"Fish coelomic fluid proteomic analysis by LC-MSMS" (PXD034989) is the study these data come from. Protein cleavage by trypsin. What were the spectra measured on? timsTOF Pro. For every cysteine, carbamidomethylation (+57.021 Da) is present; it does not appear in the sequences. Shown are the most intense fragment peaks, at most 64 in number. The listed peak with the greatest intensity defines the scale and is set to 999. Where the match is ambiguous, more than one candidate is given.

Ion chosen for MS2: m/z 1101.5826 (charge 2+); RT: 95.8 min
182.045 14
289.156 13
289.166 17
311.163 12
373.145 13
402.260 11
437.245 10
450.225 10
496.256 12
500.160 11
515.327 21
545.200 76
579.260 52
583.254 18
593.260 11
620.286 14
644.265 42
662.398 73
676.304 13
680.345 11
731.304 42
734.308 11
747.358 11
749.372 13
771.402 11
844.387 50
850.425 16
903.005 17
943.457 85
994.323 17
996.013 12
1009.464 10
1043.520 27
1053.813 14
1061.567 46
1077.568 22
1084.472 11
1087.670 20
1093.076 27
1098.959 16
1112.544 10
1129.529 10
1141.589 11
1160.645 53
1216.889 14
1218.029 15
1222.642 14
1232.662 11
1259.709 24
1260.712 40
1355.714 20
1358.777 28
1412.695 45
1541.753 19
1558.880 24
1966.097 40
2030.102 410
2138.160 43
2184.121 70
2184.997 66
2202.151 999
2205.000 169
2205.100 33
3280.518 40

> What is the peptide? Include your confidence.
GDPGAM(ox)VSLVVVDNAVFLLNR [99%]

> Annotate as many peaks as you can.
- y2, 289.166
- y4, 515.327
- b6, 545.200
- b7, 644.265
- y5, 662.398
- b8, 731.304
- b9, 844.387
- y16^2, 903.005
- b10, 943.457
- y9, 1061.567
- precursor-NH3^2, 1093.076
- b12, 1141.589
- y10, 1160.645
- y11, 1259.709
- y12, 1358.777
- y14, 1558.880
- y19-CH4SO, 1966.097
- y19, 2030.102
- precursor, 2202.151

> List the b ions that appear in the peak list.
b6, b7, b8, b9, b10 and b12.

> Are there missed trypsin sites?
There are none.

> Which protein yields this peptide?
Complement C3-like (LOC110514149, A0A8K9XYJ8, Oncorhynchus mykiss), residues 625 to 645; it is shared, with other genes numbering 2.

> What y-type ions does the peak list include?
y2, y4, y5, y9, y10, y11, y12, y14, y16 and y19.